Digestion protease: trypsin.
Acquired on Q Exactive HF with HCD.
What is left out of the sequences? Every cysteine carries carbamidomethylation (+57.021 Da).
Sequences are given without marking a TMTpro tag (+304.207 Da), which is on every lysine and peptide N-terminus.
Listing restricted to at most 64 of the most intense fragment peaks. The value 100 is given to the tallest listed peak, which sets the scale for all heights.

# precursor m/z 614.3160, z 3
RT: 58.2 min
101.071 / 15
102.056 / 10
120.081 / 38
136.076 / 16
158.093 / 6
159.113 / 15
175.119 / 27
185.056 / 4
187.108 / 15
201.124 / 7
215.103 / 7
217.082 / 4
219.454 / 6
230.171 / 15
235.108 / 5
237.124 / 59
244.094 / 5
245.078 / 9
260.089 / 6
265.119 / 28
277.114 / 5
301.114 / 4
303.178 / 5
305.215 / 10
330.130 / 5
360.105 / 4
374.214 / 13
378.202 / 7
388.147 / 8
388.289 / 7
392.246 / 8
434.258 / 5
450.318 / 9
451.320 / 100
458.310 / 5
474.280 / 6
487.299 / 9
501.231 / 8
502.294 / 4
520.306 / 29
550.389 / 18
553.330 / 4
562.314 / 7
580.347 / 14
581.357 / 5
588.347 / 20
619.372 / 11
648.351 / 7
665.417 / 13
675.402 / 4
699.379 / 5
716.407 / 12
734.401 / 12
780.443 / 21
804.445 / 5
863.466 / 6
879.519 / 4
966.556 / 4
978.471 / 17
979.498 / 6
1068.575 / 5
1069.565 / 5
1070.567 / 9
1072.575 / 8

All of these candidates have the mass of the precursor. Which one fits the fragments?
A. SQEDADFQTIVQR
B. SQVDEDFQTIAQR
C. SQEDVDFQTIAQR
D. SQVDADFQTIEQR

Result: B, SQVDEDFQTIAQR. Compare the matched b and y ions: 4 for A, 12 for B, 10 for C and 6 for D.

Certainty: 0.99
Identified fragments: 120.081 = imm(F), 520.306 = b2, 175.119 = y1, 588.347 = y5, 978.471 = b6, 101.071 = imm(Q), 374.214 = y3, 734.401 = b4, 716.407 = y6, 619.372 = b3, 102.056 = imm(E), 305.215 = whole tag, 487.299 = y4, 392.246 = b1, 863.466 = y7, 158.093 = y1-NH3, 699.379 = y6-NH3, 303.178 = y2, 360.105 = internal-DED, 502.294 = b2-H2O